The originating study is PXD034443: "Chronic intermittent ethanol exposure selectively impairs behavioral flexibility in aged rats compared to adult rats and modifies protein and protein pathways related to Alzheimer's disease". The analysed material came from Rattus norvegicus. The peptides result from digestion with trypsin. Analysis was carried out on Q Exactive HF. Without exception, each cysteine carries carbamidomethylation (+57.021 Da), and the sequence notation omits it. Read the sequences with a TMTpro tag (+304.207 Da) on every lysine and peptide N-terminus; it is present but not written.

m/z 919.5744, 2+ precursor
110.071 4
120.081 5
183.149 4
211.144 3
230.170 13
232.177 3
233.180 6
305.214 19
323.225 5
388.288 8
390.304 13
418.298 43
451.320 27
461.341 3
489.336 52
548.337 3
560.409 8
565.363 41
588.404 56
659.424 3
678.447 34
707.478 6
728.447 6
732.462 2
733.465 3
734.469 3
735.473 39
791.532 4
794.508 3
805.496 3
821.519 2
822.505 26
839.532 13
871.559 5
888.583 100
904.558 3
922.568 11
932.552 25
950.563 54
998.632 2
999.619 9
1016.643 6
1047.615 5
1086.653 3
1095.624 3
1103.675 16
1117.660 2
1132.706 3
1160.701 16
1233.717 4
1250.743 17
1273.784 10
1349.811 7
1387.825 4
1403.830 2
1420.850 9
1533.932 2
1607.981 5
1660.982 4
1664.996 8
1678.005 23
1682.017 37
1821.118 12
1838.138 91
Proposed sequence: LAVFSQPIINK - almost certain
Modified residues: only the fixed ones
Chemical formula: C74[13C]14H146N16[15N]4O21
Theoretical neutral mass: 1837.1323 Da
Precursor mass error: +1.1 ppm
Bonds covered: 10 of 10
Neutral mass: 1837.134 Da
Stretches of unproven order: none
Marked peaks:
110.071 4 none
120.081 5 imm(F)
183.149 4 internal PI-CO
211.144 3 internal PI
230.170 13 none
232.177 3 none
233.180 6 none
305.214 19 intact tag
323.225 5 none
388.288 8 none
390.304 13 a1
418.298 43 b1
451.320 27 y1
461.341 3 a2
489.336 52 b2
548.337 3 y2-NH3
560.409 8 a3
565.363 41 y2
588.404 56 b3
659.424 3 none
678.447 34 y3
707.478 6 a4
728.447 6 none
732.462 2 none
733.465 3 none
734.469 3 none
735.473 39 b4
791.532 4 y4
794.508 3 a5
805.496 3 none
821.519 2 none
822.505 26 b5
839.532 13 none
871.559 5 y5-NH3
888.583 100 y5
904.558 3 none
922.568 11 a6
932.552 25 b6-H2O
950.563 54 b6
998.632 2 none
999.619 9 y6-NH3
1016.643 6 y6
1047.615 5 b7
1086.653 3 y7-NH3
1095.624 3 none
1103.675 16 y7
1117.660 2 none
1132.706 3 a8
1160.701 16 b8
1233.717 4 y8-NH3
1250.743 17 y8
1273.784 10 b9
1349.811 7 y9
1387.825 4 b10
1403.830 2 y10-NH3
1420.850 9 y10
1533.932 2 none
1607.981 5 none
1660.982 4 none
1664.996 8 none
1678.005 23 none
1682.017 37 none
1821.118 12 none
1838.138 91 prec